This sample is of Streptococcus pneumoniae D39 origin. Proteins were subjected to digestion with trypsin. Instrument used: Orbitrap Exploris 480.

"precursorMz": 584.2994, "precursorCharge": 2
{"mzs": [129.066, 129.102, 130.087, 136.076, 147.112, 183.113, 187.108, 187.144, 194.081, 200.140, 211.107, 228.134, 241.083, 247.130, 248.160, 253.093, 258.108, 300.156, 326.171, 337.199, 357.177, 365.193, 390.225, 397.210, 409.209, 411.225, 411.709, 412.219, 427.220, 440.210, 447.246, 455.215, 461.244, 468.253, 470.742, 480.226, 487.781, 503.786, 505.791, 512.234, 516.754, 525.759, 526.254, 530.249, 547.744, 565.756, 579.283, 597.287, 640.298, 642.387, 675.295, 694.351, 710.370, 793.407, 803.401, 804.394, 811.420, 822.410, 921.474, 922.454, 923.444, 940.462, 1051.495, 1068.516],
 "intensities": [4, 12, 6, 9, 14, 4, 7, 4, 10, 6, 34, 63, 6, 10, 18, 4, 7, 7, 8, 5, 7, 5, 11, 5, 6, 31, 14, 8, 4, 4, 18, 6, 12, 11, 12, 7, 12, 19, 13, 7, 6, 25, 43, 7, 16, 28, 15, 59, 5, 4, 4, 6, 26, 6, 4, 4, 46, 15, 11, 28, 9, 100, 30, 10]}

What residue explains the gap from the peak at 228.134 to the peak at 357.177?
The gap equals 129.043 and corresponds to glutamate (E), which has a residue mass of 129.043.

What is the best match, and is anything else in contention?
VQETIADYTK
Confidence: 0.99

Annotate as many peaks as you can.
- 940.462: y8
- 228.134: b2
- 597.287: y5
- 811.420: y7
- 526.254: y4
- 211.107: b2-NH3
- 411.225: y3
- 1051.495: y9-NH3
- 922.454: y8-H2O
- 710.370: y6
- 525.759: y9-H2O^2
- 248.160: y2
- 579.283: y5-H2O
- 147.112: y1
- 129.102: y1-H2O
- 1068.516: y9
- 136.076: Imm-Y
- 923.444: y8-NH3
- 357.177: b3
- 258.108: QE internal
- 300.156: IAD internal
- 200.140: a2
- 130.087: y1-NH3
- 793.407: y7-H2O
- 397.210: y7-H2O^2
- 440.210: b4-H2O

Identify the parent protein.
Carbamoyl phosphate synthase large chain (carB, Q04K48), residues 796 to 805.

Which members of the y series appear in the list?
y1, y2, y3, y4, y5, y6, y7, y8 and y9.

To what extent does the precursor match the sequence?
Against the calculated m/z of 584.2982, the error is +2.0 ppm.